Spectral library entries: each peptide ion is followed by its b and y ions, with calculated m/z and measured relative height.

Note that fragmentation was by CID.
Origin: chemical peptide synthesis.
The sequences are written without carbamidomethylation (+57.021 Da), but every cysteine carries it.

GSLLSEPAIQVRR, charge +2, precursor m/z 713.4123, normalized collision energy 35
258.14: 5 "b3"
331.22: 2 "y2"
371.23: 5 "b4"
420.26: 100 "y7(2+)"
430.29: 4 "y3"
458.26: 3 "b5"
484.79: 5 "y8(2+)"
528.30: 14 "y9(2+)"
558.35: 6 "y4"
584.84: 26 "y10(2+)"
587.30: 4 "b6"
626.36: 2 "b12(2+)"
641.39: 13 "y11(2+)"
671.43: 6 "y5"
684.36: 10 "b7"
684.90: 10 "y12(2+)"
742.47: 4 "y6"
755.39: 1 "b8"
839.52: 38 "y7"
868.48: 2 "b9"
968.56: 6 "y8"
996.54: 5 "b10"
1055.60: 12 "y9"
1095.60: 2 "b11"
1168.68: 2 "y10"
1251.71: 27 "b12"
1281.76: 1 "y11"

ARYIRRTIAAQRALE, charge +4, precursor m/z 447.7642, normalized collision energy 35
148.06: 11 "y1"
220.80: 1 "b5(3+)"
228.15: 2 "b2"
252.65: 1 "b4(2+)"
261.14: 4 "y2"
272.84: 6 "b6(3+)"
306.52: 9 "b7(3+)"
308.67: 1 "y5(2+)"
330.70: 3 "b5(2+)"
332.18: 1 "y3"
344.19: 4 "y6(2+)"
344.21: 4 "b8(3+)"
367.89: 13 "b9(3+)"
376.89: 3 "y10(3+)"
379.71: 1 "y7(2+)"
391.57: 13 "b10(3+)"
408.75: 2 "b6(2+)"
428.92: 7 "y11(3+)"
434.26: 17 "b11(3+)"
459.28: 1 "b7(2+)"
466.62: 9 "y12(3+)"
486.29: 9 "b12(3+)"
486.78: 9 "y9(2+)"
488.28: 7 "y4"
504.29: 100 "b4"
509.97: 8 "b13(3+)"
515.82: 3 "b8(2+)"
520.97: 14 "y13(3+)"
547.67: 18 "b14(3+)"
551.34: 1 "b9(2+)"
564.83: 6 "y10(2+)"
573.00: 1 "y14(3+)"
586.85: 4 "b10(2+)"
616.34: 9 "y5"
642.88: 4 "y11(2+)"
650.88: 3 "b11(2+)"
660.39: 2 "b5"
687.38: 10 "y6"
699.42: 1 "y12(2+)"
728.93: 1 "b12(2+)"
758.42: 6 "y7"
764.45: 1 "b13(2+)"
780.95: 1 "y13(2+)"
871.50: 3 "y8"
972.55: 1 "y9"

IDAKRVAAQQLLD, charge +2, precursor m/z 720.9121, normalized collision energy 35
229.12: 2 "b2"
247.13: 2 "y2"
300.16: 1 "b3"
342.21: 1 "b6(2+)"
360.21: 1 "y3"
377.73: 1 "b7(2+)"
413.25: 2 "b8(2+)"
428.25: 3 "b4"
477.28: 4 "b9(2+)"
488.27: 7 "y4"
507.29: 1 "y9(2+)"
541.31: 25 "b10(2+)"
571.34: 3 "y10(2+)"
584.35: 21 "b5"
597.85: 63 "b11(2+)"
606.86: 100 "y11(2+)"
616.33: 5 "y5"
654.39: 92 "b12(2+)"
664.37: 16 "y12(2+)"
683.42: 16 "b6"
687.37: 5 "y6"
754.46: 27 "b7"
758.40: 2 "y7"
825.49: 22 "b8"
857.47: 3 "y8"
953.55: 26 "b9"
1013.57: 9 "y9"
1081.61: 11 "b10"
1141.67: 1 "y10"
1194.70: 5 "b11"
1212.71: 1 "y11"
1307.78: 1 "b12"
1327.73: 1 "y12"

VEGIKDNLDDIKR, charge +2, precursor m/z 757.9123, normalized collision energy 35
229.12: 5 "b2"
286.14: 13 "b3"
303.21: 3 "y2"
321.68: 1 "b6(2+)"
378.70: 1 "b7(2+)"
380.22: 1 "y6(2+)"
399.22: 7 "b4"
416.30: 26 "y3"
435.24: 1 "b8(2+)"
437.24: 1 "y7(2+)"
492.75: 1 "b9(2+)"
494.76: 2 "y8(2+)"
527.32: 3 "b5"
531.32: 40 "y4"
550.27: 5 "b10(2+)"
558.80: 30 "y9(2+)"
606.81: 1 "b11(2+)"
615.35: 8 "y10(2+)"
642.35: 14 "b6"
643.86: 100 "y11(2+)"
646.35: 12 "y5"
670.86: 1 "b12(2+)"
708.38: 14 "y12(2+)"
759.44: 1 "y6"
869.47: 5 "b8"
873.48: 36 "y7"
984.50: 20 "b9"
988.51: 58 "y8"
1099.53: 22 "b10"
1116.60: 39 "y9"
1212.61: 4 "b11"
1229.68: 1 "y10"
1286.71: 6 "y11"
1340.71: 12 "b12"
1415.75: 1 "y12"

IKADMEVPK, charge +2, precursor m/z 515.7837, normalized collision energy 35
147.11: 1 "y1"
242.19: 16 "b2"
244.17: 11 "y2"
280.15: 1 "b5(2+)"
302.16: 1 "y5(2+)"
313.22: 2 "b3"
343.23: 9 "y3"
344.67: 1 "b6(2+)"
394.20: 1 "b7(2+)"
428.25: 8 "b4"
442.73: 2 "b8(2+)"
459.24: 31 "y8(2+)"
472.28: 4 "y4"
559.29: 2 "b5"
603.32: 8 "y5"
688.33: 6 "b6"
718.34: 9 "y6"
787.40: 21 "b7"
789.38: 100 "y7"
884.45: 5 "b8"
917.48: 1 "y8"

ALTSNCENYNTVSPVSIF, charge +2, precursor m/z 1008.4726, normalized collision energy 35
366.20: 2 "y3"
373.21: 1 "b4"
487.25: 1 "b5"
562.32: 10 "y5"
647.28: 1 "b6"
649.36: 62 "y6"
748.42: 2 "y7"
776.32: 9 "b7"
849.47: 6 "y8"
890.37: 5 "b8"
963.51: 8 "y9"
1053.43: 6 "b9"
1126.58: 4 "y10"
1167.47: 5 "b10"
1240.62: 4 "y11"
1268.52: 3 "b11"
1367.59: 100 "b12"
1369.66: 2 "y12"
1454.62: 21 "b13"
1529.69: 1 "y13"
1551.67: 2 "b14"
1643.74: 1 "y14"
1650.74: 12 "b15"
1730.77: 1 "y15"
1737.77: 2 "b16"

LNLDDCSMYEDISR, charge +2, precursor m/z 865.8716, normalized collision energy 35
262.15: 11 "y2"
341.22: 7 "b3"
375.24: 16 "y3"
456.25: 10 "b4"
457.21: 1 "y7(2+)"
490.26: 33 "y4"
500.72: 1 "y8(2+)"
571.27: 22 "b5"
580.74: 1 "y9(2+)"
619.30: 59 "y5"
638.25: 2 "y10(2+)"
731.30: 16 "b6"
752.31: 78 "y12(2+)"
782.37: 100 "y6"
809.33: 19 "y13(2+)"
818.33: 15 "b7"
913.41: 41 "y7"
949.38: 18 "b8"
1000.44: 69 "y8"
1112.44: 11 "b9"
1160.47: 67 "y9"
1241.48: 14 "b10"
1275.50: 60 "y10"
1356.51: 13 "b11"
1390.52: 69 "y11"
1469.59: 16 "b12"
1503.61: 33 "y12"
1556.62: 4 "b13"

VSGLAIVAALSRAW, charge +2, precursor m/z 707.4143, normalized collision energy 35
205.10: 6 "y1"
244.13: 1 "b3"
276.13: 23 "y2"
357.21: 1 "b4"
428.25: 5 "b5"
432.24: 36 "y3"
437.25: 1 "y8(2+)"
519.27: 25 "y4"
529.31: 1 "y10(2+)"
541.33: 9 "b6"
569.85: 34 "b12(2+)"
585.85: 1 "y11(2+)"
605.37: 100 "b13(2+)"
614.36: 2 "y12(2+)"
632.35: 13 "y5"
640.40: 8 "b7"
657.88: 1 "y13(2+)"
703.39: 1 "y6"
711.44: 3 "b8"
774.43: 14 "y7"
782.48: 13 "b9"
873.49: 13 "y8"
895.56: 20 "b10"
982.59: 23 "b11"
986.58: 6 "y9"
1057.62: 4 "y10"
1138.69: 70 "b12"
1170.70: 1 "y11"
1209.73: 69 "b13"
1227.72: 1 "y12"
1314.75: 1 "y13"

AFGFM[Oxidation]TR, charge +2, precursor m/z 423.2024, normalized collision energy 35
175.12: 1 "y1"
219.11: 25 "b2"
276.13: 6 "b3"
276.17: 6 "y2"
285.64: 1 "y4(2+)"
314.15: 3 "y5(2+)"
387.68: 14 "y6(2+)"
570.24: 8 "b5"
570.27: 8 "y4"
627.29: 100 "y5"
671.29: 1 "b6"
774.36: 1 "y6"

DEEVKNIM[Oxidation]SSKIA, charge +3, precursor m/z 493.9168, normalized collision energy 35
166.12: 1 "y3(2+)"
203.14: 3 "y2"
245.08: 20 "b2"
253.15: 6 "y5(2+)"
301.15: 3 "b5(2+)"
326.67: 4 "y6(2+)"
331.23: 3 "y3"
358.17: 3 "b6(2+)"
374.12: 8 "b3"
383.21: 5 "y7(2+)"
414.71: 8 "b7(2+)"
418.27: 7 "y4"
440.23: 7 "y8(2+)"
473.19: 16 "b4"
488.23: 1 "b8(2+)"
504.28: 22 "y9(2+)"
505.30: 9 "y5"
553.82: 25 "y10(2+)"
575.26: 4 "b10(2+)"
601.28: 3 "b5"
618.34: 100 "y11(2+)"
639.31: 5 "b11(2+)"
652.33: 9 "y6"
695.85: 26 "b12(2+)"
715.33: 3 "b6"
765.42: 1 "y7"
828.41: 5 "b7"
879.46: 1 "y8"
975.45: 1 "b8"
1149.51: 1 "b10"

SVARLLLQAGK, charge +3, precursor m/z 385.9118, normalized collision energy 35
138.09: 1 "y3(2+)"
147.11: 1 "y1"
187.11: 10 "b2"
202.12: 1 "y4(2+)"
204.13: 1 "y2"
207.63: 1 "b4(2+)"
258.14: 1 "b3"
258.66: 2 "y5(2+)"
264.17: 1 "b5(2+)"
275.17: 2 "y3"
315.20: 1 "y6(2+)"
320.71: 4 "b6(2+)"
377.25: 3 "b7(2+)"
403.23: 4 "y4"
414.25: 1 "b4"
441.28: 2 "b8(2+)"
449.80: 1 "y8(2+)"
476.80: 1 "b9(2+)"
485.31: 100 "y9(2+)"
505.31: 1 "b10(2+)"
516.31: 7 "y5"
527.33: 1 "b5"
534.85: 2 "y10(2+)"
629.40: 1 "y6"
640.41: 2 "b6"
742.48: 1 "y7"
753.50: 1 "b7"
881.56: 1 "b8"
898.58: 1 "y8"

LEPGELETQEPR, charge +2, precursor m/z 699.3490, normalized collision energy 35
243.13: 1 "b2"
272.17: 2 "y2"
340.19: 1 "b3"
397.21: 1 "b4"
401.21: 1 "y3"
526.25: 1 "b5"
529.27: 1 "y4"
578.29: 100 "y10(2+)"
630.32: 1 "y5"
639.33: 1 "b6"
642.81: 1 "y11(2+)"
759.36: 1 "y6"
768.38: 1 "b7"
869.43: 1 "b8"
872.45: 2 "y7"
997.48: 1 "b9"
1001.49: 1 "y8"
1058.51: 1 "y9"
1126.53: 1 "b10"
1155.56: 4 "y10"
1223.58: 1 "b11"